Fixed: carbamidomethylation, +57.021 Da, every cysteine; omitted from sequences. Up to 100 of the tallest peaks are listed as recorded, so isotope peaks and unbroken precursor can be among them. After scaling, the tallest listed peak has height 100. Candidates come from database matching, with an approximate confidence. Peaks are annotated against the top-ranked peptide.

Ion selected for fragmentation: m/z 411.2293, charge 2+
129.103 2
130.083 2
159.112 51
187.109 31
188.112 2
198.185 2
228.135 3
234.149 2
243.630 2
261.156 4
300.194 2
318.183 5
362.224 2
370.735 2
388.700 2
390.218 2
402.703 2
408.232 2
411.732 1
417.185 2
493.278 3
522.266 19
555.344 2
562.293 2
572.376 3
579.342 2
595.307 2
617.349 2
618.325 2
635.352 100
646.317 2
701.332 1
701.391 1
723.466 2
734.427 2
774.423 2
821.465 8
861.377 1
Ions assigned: 129.103 = y1-H2O | 159.112 = a2 | 187.109 = b2 | 188.112 = b2 iso1 | 228.135 = LN internal | 261.156 = y3 | 300.194 = b3 | 318.183 = y6++ | 390.218 = y4-H2O | 408.232 = y4 | 522.266 = y5 | 618.325 = b6 | 635.352 = y6 | 734.427 = y7
Putative peptide: SVLNFGGK (secure, 99%)
Mods: none
Elemental formula: C37H60N10O11
Calculated monoisotopic mass: 820.4443 Da
Mass error: -0.3 ppm
Cleavages seen: 6 of 7
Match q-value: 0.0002
Order not fixed by the main ion series: G7-K8

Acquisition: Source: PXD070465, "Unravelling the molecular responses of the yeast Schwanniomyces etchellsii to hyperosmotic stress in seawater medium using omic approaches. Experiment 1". Digestion: trypsin. Data were collected on TripleTOF 6600+.